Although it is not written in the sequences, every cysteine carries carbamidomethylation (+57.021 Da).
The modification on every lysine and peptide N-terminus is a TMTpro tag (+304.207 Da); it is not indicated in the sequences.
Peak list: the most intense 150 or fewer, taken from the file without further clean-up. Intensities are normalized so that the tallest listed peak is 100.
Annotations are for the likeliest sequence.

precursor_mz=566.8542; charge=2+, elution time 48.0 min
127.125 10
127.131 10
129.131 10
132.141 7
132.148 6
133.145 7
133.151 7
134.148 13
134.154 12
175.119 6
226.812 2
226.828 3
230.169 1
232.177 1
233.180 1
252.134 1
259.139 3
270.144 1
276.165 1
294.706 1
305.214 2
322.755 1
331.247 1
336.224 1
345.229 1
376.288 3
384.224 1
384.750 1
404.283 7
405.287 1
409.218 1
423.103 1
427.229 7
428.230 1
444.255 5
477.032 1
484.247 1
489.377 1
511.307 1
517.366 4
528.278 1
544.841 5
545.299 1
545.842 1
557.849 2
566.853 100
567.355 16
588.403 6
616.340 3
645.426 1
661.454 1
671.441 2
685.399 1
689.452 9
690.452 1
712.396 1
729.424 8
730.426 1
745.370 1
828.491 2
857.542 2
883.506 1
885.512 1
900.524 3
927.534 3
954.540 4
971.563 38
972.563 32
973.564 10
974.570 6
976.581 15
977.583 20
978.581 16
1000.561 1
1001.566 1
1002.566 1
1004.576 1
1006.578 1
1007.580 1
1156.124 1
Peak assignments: y1 (175.119), y2 (276.165), y4 (444.255), y5 (545.299), y6 (616.340), y7 (729.424), b1 (404.283), b2 (517.366), b3 (588.403), b4 (689.452), b6 (857.542), y2-NH3 (259.139), y4-NH3 (427.229), y5-NH3 (528.278), y7-NH3 (712.396), b4-H2O (671.441), a1 (376.288), a4 (661.454), prec-H2O 2+ (557.849), prec 2+ (566.853), int. ATP-H2O (252.134), int. ATP (270.144), whole tag (305.214), reporter ion (127.125), reporter ion (127.131), reporter ion (129.131), reporter ion (132.141), reporter ion (132.148), reporter ion (133.145), reporter ion (133.151), reporter ion (134.148), reporter ion (134.154), b1 iso1 (405.287), y4-NH3 iso1 (428.230), prec 2+ iso1 (567.355), b4 iso1 (690.452), y7 iso1 (730.426)
Candidate: VLATPATR
Confidence: 99%
PTMs: only the fixed ones
Elemental formula: C44[13C]7H90N12[15N]2O14
Bond coverage: 6 of 7
Protein: Dihydrolipoamide acetyltransferase component of pyruvate dehydrogenase complex (pdhC, Q6MPR6)
Species: Bdellovibrio bacteriovorus
Neutral mass: 1131.694 Da
Residues the ladder does not order: P5-A6

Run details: The origin of the sample is Bdellovibrio bacteriovorus HD100. Sample conditions: strain: HD100 and K-12 MG1655; material: cell pellet; genotype: wild type; medium: Ca/HEPES buffer. Protease: trypsin. Analysis was carried out on Orbitrap Fusion Lumos.